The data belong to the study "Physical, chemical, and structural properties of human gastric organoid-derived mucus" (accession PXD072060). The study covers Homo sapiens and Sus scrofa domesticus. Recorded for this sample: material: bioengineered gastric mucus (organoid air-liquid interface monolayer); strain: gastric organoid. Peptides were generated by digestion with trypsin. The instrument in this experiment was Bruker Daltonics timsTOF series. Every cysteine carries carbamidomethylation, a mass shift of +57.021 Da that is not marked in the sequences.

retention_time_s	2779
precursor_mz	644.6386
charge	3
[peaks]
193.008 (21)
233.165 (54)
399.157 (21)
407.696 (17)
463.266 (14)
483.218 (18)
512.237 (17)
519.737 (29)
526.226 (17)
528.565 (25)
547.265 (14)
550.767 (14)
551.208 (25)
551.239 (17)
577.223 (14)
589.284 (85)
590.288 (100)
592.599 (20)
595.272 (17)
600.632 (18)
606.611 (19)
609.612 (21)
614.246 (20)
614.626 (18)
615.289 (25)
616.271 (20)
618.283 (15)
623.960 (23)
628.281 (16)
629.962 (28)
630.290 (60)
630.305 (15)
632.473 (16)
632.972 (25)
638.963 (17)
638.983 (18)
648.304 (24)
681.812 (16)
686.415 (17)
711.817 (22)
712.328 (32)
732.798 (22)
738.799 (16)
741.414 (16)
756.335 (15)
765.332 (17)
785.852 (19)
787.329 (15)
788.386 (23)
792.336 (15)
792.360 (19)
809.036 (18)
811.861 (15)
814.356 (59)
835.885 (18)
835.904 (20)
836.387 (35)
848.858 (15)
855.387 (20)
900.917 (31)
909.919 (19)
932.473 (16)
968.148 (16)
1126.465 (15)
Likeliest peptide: unknown